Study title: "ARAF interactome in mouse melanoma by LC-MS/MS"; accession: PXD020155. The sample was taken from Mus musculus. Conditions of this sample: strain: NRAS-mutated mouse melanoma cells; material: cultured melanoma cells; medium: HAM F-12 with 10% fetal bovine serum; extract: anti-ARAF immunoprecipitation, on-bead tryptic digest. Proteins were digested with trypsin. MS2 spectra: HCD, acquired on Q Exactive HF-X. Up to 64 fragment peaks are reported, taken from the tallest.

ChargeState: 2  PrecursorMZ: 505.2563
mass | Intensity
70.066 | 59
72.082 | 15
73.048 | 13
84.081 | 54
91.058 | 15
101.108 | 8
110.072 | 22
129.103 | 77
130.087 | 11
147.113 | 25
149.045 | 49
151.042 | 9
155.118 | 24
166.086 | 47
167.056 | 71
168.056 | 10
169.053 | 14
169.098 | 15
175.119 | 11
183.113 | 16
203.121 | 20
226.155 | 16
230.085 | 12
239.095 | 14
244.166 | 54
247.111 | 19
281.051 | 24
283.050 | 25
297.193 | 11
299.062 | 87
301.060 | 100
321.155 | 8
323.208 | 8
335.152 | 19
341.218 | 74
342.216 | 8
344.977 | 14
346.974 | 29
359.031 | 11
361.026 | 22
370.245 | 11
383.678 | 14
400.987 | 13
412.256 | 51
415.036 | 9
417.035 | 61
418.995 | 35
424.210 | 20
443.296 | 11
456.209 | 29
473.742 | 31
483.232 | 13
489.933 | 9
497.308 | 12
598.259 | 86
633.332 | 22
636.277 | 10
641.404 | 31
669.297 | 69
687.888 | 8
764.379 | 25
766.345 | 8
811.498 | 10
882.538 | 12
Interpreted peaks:
y1	147.113
y2	244.166
y3	341.218
y4	412.256
b5	483.232
b6	598.259
b7	669.297
b7(2+)	335.152
b8	766.345
b8(2+)	383.678
y1-H2O	129.103
y1-NH3	130.087
y2-H2O	226.155
y3-H2O	323.208
immonium P	70.066
immonium K-NH3	84.081
immonium K	101.108
First choice: GRGPDDAPPK, 99%
Monoisotopic mass: 1008.4989 Da
Precursor mass error: -0.8 ppm
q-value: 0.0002
Protein match: A-kinase anchoring protein 17A (Akap17a, A0AAA9WW07)
Organism: Mus musculus
Measured neutral mass: 1008.498 Da
Residues the ladder does not order: G1-D5